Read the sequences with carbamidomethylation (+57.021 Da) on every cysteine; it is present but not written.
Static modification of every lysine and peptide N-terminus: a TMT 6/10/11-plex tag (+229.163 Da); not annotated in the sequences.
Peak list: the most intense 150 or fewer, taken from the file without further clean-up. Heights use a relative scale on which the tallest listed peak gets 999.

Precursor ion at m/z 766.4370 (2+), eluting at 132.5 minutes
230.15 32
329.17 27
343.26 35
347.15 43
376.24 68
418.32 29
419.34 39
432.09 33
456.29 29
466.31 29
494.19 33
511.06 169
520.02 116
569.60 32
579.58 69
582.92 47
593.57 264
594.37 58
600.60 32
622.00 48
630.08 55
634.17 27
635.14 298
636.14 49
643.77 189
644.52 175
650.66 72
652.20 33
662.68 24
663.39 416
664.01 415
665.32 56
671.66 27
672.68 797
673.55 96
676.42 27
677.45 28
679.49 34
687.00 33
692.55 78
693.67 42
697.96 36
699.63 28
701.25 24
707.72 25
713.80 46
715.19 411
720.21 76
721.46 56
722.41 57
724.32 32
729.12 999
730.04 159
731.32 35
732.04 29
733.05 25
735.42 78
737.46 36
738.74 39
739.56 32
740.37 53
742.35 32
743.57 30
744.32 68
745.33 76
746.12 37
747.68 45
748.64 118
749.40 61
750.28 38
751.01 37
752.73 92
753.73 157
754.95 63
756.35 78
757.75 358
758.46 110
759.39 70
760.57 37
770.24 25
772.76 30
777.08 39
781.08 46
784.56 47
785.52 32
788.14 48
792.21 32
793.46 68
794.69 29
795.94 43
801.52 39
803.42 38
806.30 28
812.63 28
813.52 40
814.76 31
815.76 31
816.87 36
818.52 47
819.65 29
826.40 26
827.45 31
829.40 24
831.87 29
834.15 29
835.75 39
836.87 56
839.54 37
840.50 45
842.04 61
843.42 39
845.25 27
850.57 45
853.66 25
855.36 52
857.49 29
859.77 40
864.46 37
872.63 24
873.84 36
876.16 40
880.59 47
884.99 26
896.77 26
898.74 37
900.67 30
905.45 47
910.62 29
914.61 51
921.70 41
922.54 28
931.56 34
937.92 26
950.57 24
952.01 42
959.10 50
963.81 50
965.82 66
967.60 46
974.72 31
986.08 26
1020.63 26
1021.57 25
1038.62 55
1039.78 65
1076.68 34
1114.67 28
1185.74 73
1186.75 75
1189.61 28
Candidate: LIHVTSSAFTGLG
Conf.: 0.99
Modifications: only the fixed ones; Elemental formula: C67[13C]4H115N16[15N]O20; Precursor mass error: -0.9 ppm; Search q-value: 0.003; Source protein: Unconventional myosin-XIX (MYO19, Q96H55); Neutral mass: 1530.859 Da; Order taken from the database: T5-S6, T10-G11
Fragment ions:
- 840.50: y9
- 1076.68: y11
- 343.26: b1
- 593.57: b3
- 692.55: b4
- 880.59: b6
- 967.60: b7
- 1038.62: b8
- 520.02: b8++
- 1185.74: b9
- 672.68: b11++
- 729.12: b12++
- 511.06: b8-H2O++
- 635.14: b10-H2O++
- 757.75: precursor-H2O++
- 594.37: b3 isotope
- 693.67: b4 isotope

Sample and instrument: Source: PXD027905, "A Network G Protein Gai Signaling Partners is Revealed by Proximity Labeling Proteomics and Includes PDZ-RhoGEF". Organism: Homo sapiens. Reduction with DTT, chloroacetamide alkylation, trypsin digestion, C18 desalting, TMT10plex labeling, pooled, high-pH reversed-phase fractionation into 8 fractions; nano-LC C18 50 cm, Orbitrap Fusion, multinotch SPS-MS3 quantitation. Protease used: trypsin. Data were collected with CID fragmentation on Orbitrap Fusion. MS2 resolution: low (0.5 m/z tolerance).